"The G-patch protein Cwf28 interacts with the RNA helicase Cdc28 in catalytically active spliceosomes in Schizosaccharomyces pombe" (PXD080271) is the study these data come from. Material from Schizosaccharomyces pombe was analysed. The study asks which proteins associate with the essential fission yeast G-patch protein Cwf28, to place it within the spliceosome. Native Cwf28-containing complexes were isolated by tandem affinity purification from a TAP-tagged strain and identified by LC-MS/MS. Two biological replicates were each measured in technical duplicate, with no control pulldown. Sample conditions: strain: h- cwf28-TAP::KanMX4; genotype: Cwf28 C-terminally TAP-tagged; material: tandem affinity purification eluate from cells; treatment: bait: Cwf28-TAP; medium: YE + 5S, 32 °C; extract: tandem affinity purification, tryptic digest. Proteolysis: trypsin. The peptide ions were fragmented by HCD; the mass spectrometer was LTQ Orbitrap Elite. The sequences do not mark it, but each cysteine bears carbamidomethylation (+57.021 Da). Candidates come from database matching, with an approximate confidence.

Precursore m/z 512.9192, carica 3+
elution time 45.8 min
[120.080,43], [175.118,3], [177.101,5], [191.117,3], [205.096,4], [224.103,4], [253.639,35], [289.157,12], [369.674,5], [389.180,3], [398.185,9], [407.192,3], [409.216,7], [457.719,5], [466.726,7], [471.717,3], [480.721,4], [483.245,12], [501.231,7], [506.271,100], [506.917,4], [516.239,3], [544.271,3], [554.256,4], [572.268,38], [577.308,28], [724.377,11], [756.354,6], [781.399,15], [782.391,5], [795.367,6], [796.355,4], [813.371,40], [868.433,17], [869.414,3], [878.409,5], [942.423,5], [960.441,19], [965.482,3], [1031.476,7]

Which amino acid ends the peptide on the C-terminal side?
R = arginine.

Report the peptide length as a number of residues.
Residues: 15.

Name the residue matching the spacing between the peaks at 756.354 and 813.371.
The gap comes to 57.017. The residue that fits is glycine (G), residue mass 57.021.

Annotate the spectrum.
175.118 is y1+ +R, 409.216 is y3+ +SF, 506.271 is y4+ +P, 253.639 is y4++, 577.308 is y5+ +A, 289.157 is y5++, 724.377 is y6+ +F, 781.399 is y7+ +G, 868.433 is y8+ +S, 965.482 is y9+ +P, 483.245 is y9++, 501.231 is b5+, 572.268 is b6+ +A, 756.354 is b8+ +PS, 813.371 is b9+ +G, 407.192 is b9++, 960.441 is b10+ +F, 480.721 is b10++, 1031.476 is b11+ +A, 516.239 is b11++, 554.256 is b6-H2O+, 369.674 is b8-H2O++, 795.367 is b9-H2O+, 398.185 is b9-H2O++, 942.423 is b10-H2O+, 471.717 is b10-H2O++, 544.271 is a6+, 506.917 is prec-H2O+++, 177.101 is internal GF-CO, 205.096 is internal GF, 389.180 is internal PSGF, 120.080 is Imm-F

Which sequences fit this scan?
KDEGAAPSGFAPSFR - 99%

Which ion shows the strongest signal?
The ion y4+ gives the peak at m/z 506.271; it corresponds to the last 4 residues (PSFR), charge 1+.

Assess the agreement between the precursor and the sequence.
The calculated m/z comes out at 512.9196, for an error of -0.7 ppm.